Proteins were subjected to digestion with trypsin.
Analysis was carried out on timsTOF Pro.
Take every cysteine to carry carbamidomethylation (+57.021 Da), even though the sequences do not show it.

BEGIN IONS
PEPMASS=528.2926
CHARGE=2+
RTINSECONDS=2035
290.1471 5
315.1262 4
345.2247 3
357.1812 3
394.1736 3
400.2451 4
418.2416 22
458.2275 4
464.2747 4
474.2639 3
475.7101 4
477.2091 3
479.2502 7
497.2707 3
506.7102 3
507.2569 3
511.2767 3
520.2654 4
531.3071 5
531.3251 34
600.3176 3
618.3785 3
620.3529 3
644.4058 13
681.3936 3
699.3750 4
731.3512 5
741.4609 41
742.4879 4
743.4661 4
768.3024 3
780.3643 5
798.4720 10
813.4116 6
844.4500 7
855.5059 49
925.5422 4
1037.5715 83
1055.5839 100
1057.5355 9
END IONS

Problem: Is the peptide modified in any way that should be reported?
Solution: No reportable modification.

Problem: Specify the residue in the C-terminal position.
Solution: That is arginine (R).

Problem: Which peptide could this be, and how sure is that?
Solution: EAGGPIIKDR
Chance of being right: 99%

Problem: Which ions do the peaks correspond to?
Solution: 290.15 [y(2) +DR], 418.24 [y(3) +K], 531.33 [y(4) +I], 644.41 [y(5) +I], 741.46 [y(6) +P], 798.47 [y(7) +G], 855.51 [y(8) +G], 315.13 [b(4)], 394.17 [b(5)-H2O], 507.26 [b(6)-H2O], 1055.58 [precursor]

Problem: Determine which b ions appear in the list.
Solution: b4.

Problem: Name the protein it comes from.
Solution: OAR protein (CCNA_00974, A0A0H3C6X0), residues 310 to 319.

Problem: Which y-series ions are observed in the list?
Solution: y2, y3, y4, y5, y6, y7 and y8.